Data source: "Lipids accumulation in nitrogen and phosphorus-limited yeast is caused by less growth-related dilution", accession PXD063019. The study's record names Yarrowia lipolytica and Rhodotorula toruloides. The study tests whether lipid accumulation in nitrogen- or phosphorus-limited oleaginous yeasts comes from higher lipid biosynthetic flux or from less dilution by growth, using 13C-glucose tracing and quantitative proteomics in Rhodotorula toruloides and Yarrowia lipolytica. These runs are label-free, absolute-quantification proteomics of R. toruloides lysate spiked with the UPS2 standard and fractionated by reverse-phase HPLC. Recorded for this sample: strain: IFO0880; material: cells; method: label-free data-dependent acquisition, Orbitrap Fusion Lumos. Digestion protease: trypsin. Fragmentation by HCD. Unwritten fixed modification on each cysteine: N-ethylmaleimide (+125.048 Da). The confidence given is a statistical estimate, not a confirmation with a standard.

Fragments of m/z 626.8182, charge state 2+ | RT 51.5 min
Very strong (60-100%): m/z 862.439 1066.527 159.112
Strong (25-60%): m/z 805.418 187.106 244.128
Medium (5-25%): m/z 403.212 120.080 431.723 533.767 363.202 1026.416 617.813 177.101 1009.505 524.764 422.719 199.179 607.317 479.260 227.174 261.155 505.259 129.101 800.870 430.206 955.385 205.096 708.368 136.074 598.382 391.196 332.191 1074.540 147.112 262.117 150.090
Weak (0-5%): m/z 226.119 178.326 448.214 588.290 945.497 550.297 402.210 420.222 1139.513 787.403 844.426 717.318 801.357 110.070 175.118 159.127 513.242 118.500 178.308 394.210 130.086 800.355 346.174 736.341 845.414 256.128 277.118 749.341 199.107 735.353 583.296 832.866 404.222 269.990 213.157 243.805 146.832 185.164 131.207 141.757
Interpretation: SVGFGPTGAFANK [very strong]
Elemental formula: C57H85N15O17
Mass error: -2.3 ppm
Explained intensity: 82%
Bonds covered: 12 of 12
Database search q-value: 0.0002
Termini: one end was not made by the enzyme
Fragment annotation: 120.080 -> Imm-F; 129.101 -> y1-H2O+; 130.086 -> y1-NH3+; 147.112 -> y1+; 159.112 -> a2+; 177.101 -> internal-GF-CO; 187.106 -> b2+; 199.107 -> internal-PT; 205.096 -> internal-GF; 226.119 -> b3-H2O+; 244.128 -> b3+; 256.128 -> internal-GPT; 261.155 -> y2+; 262.117 -> internal-GFG; 332.191 -> y3+; 346.174 -> y7-NH3++; 363.202 -> a4+; 391.196 -> b4+; 394.210 -> y8-H2O++; 403.212 -> y8++; 420.222 -> a5+; 422.719 -> y9-H2O++; 430.206 -> b5-H2O+; 431.723 -> y9++; 448.214 -> b5+; 479.260 -> y4+; 505.259 -> y10++; 524.764 -> y11-H2O++; 533.767 -> y11++; 550.297 -> y5+; 583.296 -> y12++; 607.317 -> y6+; 617.813 -> precursor-H2O++; 708.368 -> y7+; 787.403 -> y8-H2O+; 805.418 -> y8+; 844.426 -> y9-H2O+; 845.414 -> y9-NH3+; 862.439 -> y9+; 1009.505 -> y10+; 1066.527 -> y11+